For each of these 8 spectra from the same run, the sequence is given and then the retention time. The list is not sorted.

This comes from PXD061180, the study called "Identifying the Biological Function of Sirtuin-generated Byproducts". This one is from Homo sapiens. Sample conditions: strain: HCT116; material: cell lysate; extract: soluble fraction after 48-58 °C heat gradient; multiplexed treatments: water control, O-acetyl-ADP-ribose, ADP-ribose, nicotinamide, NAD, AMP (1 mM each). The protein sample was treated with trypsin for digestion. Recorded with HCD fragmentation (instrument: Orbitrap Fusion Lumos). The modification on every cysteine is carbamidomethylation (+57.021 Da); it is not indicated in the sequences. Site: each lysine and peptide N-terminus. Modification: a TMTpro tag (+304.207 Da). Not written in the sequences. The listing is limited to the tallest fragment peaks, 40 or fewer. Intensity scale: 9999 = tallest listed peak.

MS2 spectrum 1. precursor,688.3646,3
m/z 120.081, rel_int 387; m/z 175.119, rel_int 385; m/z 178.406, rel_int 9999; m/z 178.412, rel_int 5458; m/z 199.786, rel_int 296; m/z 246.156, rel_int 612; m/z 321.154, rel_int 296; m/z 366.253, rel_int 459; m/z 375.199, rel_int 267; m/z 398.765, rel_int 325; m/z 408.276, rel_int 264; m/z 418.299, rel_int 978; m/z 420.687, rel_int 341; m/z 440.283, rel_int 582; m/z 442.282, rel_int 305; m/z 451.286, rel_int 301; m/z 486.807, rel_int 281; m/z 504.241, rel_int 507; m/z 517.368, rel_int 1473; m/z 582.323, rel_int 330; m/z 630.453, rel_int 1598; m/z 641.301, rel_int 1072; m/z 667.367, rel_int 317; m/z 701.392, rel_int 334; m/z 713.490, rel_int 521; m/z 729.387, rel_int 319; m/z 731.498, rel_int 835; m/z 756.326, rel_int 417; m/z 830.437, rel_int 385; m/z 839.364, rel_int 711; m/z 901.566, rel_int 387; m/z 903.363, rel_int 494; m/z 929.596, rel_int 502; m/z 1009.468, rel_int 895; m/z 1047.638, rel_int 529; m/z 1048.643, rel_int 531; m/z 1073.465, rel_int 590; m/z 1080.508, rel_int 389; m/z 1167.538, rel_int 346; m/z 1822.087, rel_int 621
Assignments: 175.119 y1, 246.156 y2, 375.199 y3, 504.241 y4, 641.301 y5, 321.154 y5++, 756.326 y6, 903.363 y7, 1073.465 y9, 418.299 b1, 517.368 b2, 630.453 b3, 731.498 b4, 1047.638 b8, 839.364 y7-CH4SO, 1009.468 y9-CH4SO, 1080.508 y10-CH4SO, 1167.538 y11-CH4SO, 713.490 b4-H2O, 901.566 b6-H2O, 1048.643 b8 13C
Sequence: IVLTTSAGIM[+15.9949]DHEEAR
Confidence: secure, 99%
Elution time: 33.6 minutes

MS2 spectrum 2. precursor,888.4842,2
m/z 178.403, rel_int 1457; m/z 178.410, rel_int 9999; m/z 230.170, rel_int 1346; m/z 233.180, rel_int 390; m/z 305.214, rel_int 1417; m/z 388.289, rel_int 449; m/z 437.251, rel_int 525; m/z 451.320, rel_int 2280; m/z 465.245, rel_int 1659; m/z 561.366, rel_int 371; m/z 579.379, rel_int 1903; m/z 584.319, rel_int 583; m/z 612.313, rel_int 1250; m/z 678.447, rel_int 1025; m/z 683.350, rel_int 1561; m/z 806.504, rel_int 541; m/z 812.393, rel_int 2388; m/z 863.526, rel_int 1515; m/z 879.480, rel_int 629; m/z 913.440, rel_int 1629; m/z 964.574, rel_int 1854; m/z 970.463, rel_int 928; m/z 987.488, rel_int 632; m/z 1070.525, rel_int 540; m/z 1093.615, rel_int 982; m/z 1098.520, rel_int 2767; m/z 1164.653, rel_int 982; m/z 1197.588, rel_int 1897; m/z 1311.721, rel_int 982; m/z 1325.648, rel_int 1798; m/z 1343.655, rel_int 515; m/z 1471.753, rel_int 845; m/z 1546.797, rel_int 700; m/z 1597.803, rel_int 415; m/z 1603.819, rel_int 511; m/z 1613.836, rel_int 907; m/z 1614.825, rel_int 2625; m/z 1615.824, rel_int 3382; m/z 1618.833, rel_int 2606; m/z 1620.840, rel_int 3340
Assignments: 451.320 y1, 579.379 y2, 678.447 y3, 806.504 y4, 863.526 y5, 964.574 y6, 1093.615 y7, 1164.653 y8, 1311.721 y9, 465.245 b1, 612.313 b2, 683.350 b3, 812.393 b4, 913.440 b5, 970.463 b6, 1098.520 b7, 1197.588 b8, 1325.648 b9, 561.366 y2-H2O, 437.251 a1, 584.319 a2, 1070.525 a7, 879.480 precursor-H2O++, 305.214 whole tag
Sequence: CFAETGQVQK
Confidence: secure, 99%
Elution time: 18.1 minutes

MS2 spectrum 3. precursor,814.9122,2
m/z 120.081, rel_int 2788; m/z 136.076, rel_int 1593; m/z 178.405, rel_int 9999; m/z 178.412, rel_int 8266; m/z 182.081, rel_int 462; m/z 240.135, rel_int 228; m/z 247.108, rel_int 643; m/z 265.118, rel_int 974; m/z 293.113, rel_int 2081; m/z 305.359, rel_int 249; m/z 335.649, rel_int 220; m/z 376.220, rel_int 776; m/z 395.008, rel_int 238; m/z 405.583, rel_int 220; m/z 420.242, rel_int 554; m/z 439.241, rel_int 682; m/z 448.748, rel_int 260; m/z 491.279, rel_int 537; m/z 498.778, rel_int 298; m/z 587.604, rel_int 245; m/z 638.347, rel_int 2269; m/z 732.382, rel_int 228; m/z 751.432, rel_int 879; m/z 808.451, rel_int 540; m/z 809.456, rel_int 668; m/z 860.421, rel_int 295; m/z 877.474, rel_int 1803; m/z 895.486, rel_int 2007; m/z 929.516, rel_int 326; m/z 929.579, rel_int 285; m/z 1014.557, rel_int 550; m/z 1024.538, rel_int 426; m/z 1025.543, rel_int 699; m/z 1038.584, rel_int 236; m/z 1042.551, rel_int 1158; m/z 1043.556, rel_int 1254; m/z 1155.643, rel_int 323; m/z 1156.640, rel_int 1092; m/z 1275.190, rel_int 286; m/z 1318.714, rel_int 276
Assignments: 182.081 y1, 420.242 b1, 491.279 b2, 638.347 b3, 751.432 b4, 808.451 b5, 895.486 b6, 1042.551 b7, 1155.643 b8, 293.113 y2-H2O, 877.474 b6-H2O, 1024.538 b7-H2O, 1014.557 a7, 120.081 imm(F), 136.076 imm(Y), 1043.556 b7 13C
Sequence: DAFLGSFLYEY
Confidence: secure, 99%
Elution time: 84.8 minutes

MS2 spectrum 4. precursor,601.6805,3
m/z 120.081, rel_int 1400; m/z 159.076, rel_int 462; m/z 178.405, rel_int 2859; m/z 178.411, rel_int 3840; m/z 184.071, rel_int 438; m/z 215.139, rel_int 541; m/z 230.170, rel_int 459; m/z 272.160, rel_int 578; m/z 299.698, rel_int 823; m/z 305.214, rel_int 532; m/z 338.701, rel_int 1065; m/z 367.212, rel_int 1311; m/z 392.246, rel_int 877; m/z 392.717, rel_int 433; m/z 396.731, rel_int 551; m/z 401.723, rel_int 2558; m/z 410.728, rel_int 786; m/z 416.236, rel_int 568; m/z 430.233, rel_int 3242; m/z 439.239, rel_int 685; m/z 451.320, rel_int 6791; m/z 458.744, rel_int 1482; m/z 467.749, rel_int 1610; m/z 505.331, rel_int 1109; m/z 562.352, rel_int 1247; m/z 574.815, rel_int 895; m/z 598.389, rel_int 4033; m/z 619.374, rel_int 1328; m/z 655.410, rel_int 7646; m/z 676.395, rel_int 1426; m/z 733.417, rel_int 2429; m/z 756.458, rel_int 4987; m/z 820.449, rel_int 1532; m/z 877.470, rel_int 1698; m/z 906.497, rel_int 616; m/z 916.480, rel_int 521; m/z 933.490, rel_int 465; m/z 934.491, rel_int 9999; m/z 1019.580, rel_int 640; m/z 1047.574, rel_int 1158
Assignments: 451.320 y1, 598.389 y2, 299.698 y2++, 655.410 y3, 756.458 y4, 392.246 b1, 505.331 b2, 562.352 b3, 619.374 b4, 676.395 b5, 733.417 b6, 820.449 b7, 877.470 b8, 934.491 b9, 1047.574 b10, 916.480 b9-H2O, 906.497 a9, 1019.580 a10, 159.076 int. TG, 215.139 int. LT, 272.160 int. GLT, 120.081 imm(F), 305.214 whole tag
Sequence: SLGGGGSGGLTGFK
Confidence: secure, 99%
Elution time: 44.0 minutes

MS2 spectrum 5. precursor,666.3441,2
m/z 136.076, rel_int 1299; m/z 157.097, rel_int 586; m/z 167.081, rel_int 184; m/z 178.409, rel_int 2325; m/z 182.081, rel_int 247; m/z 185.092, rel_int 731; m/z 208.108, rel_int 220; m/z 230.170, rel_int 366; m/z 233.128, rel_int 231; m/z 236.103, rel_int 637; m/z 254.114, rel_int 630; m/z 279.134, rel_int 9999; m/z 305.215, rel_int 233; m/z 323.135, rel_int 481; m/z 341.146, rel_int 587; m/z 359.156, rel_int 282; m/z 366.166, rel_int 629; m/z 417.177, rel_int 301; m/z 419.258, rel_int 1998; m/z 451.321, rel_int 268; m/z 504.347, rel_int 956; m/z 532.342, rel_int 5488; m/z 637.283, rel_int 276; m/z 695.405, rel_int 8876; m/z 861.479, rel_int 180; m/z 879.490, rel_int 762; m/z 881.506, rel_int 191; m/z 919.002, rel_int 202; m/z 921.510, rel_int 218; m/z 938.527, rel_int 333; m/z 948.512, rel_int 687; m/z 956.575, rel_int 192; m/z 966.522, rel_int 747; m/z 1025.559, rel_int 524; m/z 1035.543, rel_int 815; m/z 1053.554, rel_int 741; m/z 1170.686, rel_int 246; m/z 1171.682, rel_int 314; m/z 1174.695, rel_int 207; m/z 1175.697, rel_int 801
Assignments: 182.081 y1, 279.134 y2, 366.166 y3, 637.283 y6, 419.258 b1, 532.342 b2, 695.405 b3, 879.490 b5, 966.522 b6, 1053.554 b7, 861.479 b5-H2O, 948.512 b6-H2O, 1035.543 b7-H2O, 504.347 a2, 938.527 a6, 1025.559 a7, 157.097 int. PS-CO, 167.081 int. PS-H2O, 185.092 int. PS, 359.156 int. PSSS, 136.076 imm(Y), 305.215 whole tag
Sequence: NLYPSSSPY
Confidence: secure, 99%
Elution time: 30.8 minutes

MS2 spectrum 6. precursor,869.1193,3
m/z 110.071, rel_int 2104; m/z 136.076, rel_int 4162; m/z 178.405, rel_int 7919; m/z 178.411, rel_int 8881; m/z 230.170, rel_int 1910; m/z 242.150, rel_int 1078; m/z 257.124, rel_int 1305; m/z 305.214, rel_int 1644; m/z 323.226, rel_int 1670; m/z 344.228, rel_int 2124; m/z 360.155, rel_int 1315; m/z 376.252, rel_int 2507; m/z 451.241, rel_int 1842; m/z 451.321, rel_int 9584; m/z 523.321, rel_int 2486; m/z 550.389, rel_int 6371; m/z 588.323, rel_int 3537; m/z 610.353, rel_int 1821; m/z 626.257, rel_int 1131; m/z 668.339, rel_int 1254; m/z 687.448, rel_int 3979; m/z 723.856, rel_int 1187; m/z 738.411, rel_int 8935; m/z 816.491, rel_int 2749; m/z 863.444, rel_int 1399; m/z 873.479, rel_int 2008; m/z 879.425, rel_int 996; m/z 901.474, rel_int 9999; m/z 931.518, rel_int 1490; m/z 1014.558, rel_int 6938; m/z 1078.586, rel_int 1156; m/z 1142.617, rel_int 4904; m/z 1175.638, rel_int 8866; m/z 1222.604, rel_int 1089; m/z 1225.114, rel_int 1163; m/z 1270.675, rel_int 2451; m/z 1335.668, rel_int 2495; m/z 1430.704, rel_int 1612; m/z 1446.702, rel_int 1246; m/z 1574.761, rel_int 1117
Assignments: 451.321 y1, 550.389 y2, 687.448 y3, 344.228 y3++, 816.491 y4, 931.518 y5, 1078.586 y6, 1175.638 y7, 588.323 y7++, 1335.668 y8, 668.339 y8++, 376.252 b1, 523.321 b2, 610.353 b3, 738.411 b4, 901.474 b5, 1014.558 b6, 1142.617 b7, 1270.675 b8, 1430.704 b9, 1446.702 y9-NH3, 723.856 y9-NH3++, 1574.761 y10-NH3, 873.479 a5, 863.444 precursor-NH3+++, 242.150 int. LQ, 257.124 int. QQ, 360.155 int. PFD, 626.257 int. PFDEH, 110.071 imm(H), 136.076 imm(Y), 305.214 whole tag
Sequence: AFSQYLQQCPFDEHVK
Confidence: secure, 99%
Elution time: 62.1 minutes

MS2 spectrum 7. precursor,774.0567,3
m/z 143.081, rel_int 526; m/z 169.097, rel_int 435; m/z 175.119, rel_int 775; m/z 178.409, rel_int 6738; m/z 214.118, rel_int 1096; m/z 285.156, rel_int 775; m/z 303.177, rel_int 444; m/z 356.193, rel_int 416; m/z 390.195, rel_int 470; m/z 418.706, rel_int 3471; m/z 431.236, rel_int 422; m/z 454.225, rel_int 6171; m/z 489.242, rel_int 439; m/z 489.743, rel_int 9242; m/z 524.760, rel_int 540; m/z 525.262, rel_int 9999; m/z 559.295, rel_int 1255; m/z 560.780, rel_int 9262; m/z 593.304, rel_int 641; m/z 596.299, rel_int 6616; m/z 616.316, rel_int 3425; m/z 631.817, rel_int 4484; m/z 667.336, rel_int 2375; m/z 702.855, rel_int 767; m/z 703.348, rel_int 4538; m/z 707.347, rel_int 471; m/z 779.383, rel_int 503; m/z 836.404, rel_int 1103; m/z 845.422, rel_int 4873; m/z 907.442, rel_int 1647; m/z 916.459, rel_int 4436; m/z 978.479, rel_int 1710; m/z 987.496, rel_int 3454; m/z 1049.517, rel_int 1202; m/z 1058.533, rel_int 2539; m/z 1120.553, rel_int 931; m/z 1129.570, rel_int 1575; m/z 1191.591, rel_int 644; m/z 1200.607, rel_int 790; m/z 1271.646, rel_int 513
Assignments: 175.119 y1, 303.177 y2, 431.236 y3, 559.295 y5, 616.316 y6, 703.348 y7, 845.422 y9, 916.459 y10, 987.496 y11, 1058.533 y12, 1129.570 y13, 1200.607 y14, 1271.646 y15, 593.304 b2, 779.383 b3, 836.404 b4, 907.442 b5, 978.479 b6, 1049.517 b7, 1120.553 b8, 1191.591 b9, 214.118 int. AAA, 285.156 int. AAAA
Sequence: QCWGAAAAAAAAAAASGGAQQR
Confidence: secure, 99%
Elution time: 47.8 minutes

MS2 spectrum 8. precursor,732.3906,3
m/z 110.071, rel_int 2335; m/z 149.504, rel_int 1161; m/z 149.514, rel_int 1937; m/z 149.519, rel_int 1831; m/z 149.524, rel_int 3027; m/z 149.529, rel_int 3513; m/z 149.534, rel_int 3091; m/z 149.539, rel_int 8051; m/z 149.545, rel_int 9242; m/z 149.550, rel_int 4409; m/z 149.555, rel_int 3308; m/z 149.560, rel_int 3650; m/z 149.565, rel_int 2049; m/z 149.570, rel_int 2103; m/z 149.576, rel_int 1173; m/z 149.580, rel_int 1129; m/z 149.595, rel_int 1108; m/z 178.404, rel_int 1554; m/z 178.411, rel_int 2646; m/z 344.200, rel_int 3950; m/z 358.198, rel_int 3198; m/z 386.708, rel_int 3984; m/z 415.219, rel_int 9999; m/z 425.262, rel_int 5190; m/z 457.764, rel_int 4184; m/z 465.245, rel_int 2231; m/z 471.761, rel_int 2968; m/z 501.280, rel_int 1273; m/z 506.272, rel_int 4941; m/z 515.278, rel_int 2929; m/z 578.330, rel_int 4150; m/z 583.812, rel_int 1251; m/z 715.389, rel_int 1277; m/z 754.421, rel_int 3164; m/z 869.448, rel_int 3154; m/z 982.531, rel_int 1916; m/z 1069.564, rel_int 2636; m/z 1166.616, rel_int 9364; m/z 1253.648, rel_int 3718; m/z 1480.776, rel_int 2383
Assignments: 425.262 y3, 754.421 y6, 869.448 y7, 982.531 y8, 1069.564 y9, 1166.616 y10, 583.812 y10++, 1253.648 y11, 1480.776 y14, 465.245 b1, 578.330 b2, 715.389 b3, 358.198 b3++, 386.708 b4++, 415.219 b5++, 471.761 b6++, 515.278 b7++, 506.272 b7-H2O++, 110.071 imm(H)
Sequence: CLHGGLSPSIDTLDHIR
Confidence: secure, 99%
Elution time: 43.6 minutes